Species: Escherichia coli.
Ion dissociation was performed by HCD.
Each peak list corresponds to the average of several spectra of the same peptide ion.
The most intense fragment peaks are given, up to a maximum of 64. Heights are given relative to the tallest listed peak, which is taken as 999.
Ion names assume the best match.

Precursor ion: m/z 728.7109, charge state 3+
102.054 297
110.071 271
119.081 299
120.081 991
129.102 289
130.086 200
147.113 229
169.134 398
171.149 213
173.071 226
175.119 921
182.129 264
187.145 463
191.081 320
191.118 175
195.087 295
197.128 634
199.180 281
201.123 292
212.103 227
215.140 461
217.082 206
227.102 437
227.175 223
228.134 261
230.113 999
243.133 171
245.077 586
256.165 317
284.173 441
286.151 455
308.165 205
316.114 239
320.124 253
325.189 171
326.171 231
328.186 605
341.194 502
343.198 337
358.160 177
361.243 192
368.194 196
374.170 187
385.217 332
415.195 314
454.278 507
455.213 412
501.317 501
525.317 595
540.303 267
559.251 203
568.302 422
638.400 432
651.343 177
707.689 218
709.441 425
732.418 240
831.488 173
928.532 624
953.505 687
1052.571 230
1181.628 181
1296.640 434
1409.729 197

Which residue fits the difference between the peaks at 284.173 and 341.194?
The residue matching the gap of 57.021 is glycine (G), residue mass 57.021.

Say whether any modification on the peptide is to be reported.
Reportable modification: yes; dioxidation on L6.

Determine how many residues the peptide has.
Its length is 19 residues.

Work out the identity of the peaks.
147.113 is y1 +K, 284.173 is y2 +H, 341.194 is y3 +G, 454.278 is y4 +L, 525.317 is y5 +A, 638.400 is y6 +L, 709.441 is y7 +A, 953.505 is y9 +DE, 1052.571 is y10 +V, 1181.628 is y11 +E, 1296.640 is y12 +D, 1409.729 is y13 +L, 215.140 is b2 +LT, 129.102 is y1-H2O, 130.086 is y1-NH3, 197.128 is b2-H2O, 187.145 is a2, 256.165 is int ALA, 316.114 is int DEA, 358.160 is int LDE, 102.054 is imm. E, 110.071 is imm. H

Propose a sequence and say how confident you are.
#1 LTWTQL(diox)LDEVDEALALGHK	very strong

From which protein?
5-methyltetrahydropteroyltriglutamate--homocysteine methyltransferase (metE, P25665), residues 138 to 156.

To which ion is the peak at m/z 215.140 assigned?
The peak at m/z 215.140 belongs to b2, i.e. the first 2 residues (LT), charge 1+.

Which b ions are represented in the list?
b2.

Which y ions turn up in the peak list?
y1, y2, y3, y4, y5, y6, y7, y9, y10, y11, y12 and y13.